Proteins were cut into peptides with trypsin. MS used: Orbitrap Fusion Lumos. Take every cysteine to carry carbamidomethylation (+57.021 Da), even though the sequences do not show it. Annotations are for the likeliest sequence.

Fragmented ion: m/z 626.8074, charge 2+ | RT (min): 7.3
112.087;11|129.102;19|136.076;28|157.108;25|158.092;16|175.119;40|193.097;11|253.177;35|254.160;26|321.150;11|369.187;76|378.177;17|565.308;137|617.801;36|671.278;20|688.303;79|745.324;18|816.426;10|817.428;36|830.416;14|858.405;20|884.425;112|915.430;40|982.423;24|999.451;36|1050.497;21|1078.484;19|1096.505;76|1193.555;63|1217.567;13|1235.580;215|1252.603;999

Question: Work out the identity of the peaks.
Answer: y1 +R (175.119), y5 (565.308), y8 +GFD (884.425), y9 +D (999.451), y10 +P (1096.505), b2 +RP (254.160), b3 +D (369.187), b6 +GFD (688.303), b7 +G (745.324), b8 +L (858.405), b9 +G (915.430), b10 +Y (1078.484), y1-H2O (157.108), y1-NH3 (158.092), y3-NH3 (378.177), y9-NH3 (982.423), b6-NH3 (671.278), a8 (830.416), a10 (1050.497), precursor-H2O++ (617.801), precursor (1252.603), R-NH3 immonium (112.087), Y immonium (136.076)

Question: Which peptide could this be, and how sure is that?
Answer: RPDGFDGLGYR (very strong, 99%)

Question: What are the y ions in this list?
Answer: y1, y5, y8, y9 and y10.